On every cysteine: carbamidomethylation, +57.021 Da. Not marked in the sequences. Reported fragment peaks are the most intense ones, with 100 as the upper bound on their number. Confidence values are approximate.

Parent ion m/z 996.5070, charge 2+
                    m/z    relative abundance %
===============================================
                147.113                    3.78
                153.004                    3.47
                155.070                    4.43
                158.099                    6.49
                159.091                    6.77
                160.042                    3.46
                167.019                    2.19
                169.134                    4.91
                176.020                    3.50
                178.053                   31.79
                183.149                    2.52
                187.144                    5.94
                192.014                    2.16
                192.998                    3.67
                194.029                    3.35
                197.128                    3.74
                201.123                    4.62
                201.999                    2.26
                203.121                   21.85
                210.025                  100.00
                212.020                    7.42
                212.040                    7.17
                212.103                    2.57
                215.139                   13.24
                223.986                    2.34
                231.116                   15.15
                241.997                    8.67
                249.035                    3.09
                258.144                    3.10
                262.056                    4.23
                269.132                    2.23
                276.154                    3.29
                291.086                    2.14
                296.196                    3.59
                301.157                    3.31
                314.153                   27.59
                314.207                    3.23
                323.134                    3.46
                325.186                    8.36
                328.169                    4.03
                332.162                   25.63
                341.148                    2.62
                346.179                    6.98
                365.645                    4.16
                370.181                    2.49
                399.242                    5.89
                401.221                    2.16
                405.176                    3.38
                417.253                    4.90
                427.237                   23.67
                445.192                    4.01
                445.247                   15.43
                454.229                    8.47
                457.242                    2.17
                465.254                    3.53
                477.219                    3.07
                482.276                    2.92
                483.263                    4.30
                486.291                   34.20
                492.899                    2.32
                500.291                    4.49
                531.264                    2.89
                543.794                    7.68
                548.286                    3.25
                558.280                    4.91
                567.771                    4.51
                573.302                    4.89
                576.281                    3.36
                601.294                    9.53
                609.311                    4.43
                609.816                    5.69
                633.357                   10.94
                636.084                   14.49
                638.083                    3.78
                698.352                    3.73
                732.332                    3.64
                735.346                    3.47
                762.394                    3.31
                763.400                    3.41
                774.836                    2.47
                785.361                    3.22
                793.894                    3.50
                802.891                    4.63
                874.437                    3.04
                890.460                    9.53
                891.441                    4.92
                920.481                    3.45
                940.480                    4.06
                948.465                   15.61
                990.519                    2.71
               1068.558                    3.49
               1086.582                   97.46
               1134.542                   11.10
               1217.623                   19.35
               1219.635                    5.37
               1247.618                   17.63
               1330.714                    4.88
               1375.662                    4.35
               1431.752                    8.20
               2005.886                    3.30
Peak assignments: 147.113 y1+; 276.154 y2+; 486.291 y4+; 633.357 y5+; 762.394 y6+; 890.460 y7+; 1086.582 y9+; 543.794 y9++; 1217.623 y10+; 609.311 y10++; 1330.714 y11+; 1431.752 y12+; 258.144 y2-H2O+; 1068.558 y9-H2O+; 296.196 internal VTL-H2O; 314.153 internal MVT-H2O; 314.207 internal VTL; 325.186 internal PVQ; 328.169 internal MPV; 332.162 internal MVT; 346.179 internal TLM; 405.176 internal QEF; 445.247 internal MVTL; 454.229 internal PVQE; 601.294 internal PVQEF; 698.352 internal PVQEFP; 609.816 y10++ M+1
Sequences that fit:
- DSKMVTLMPVQEFPIEK (secure, 99%)
Modifications: none
Calculated mass: 1991.0108 Da
Error: -5.7 ppm
Cleavages seen: 10 of 16
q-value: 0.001
Source protein: Coilin (COIL, Q8RWK8)
Position in protein: 455-471
Observed mass: 1990.999 Da
Peptide ends: one end was not made by the enzyme

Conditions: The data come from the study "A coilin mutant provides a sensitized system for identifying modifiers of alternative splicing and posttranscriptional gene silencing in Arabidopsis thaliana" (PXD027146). Organism: Arabidopsis thaliana. Protease for the digest: trypsin. Note that the data were acquired on Q Exactive with HCD fragmentation.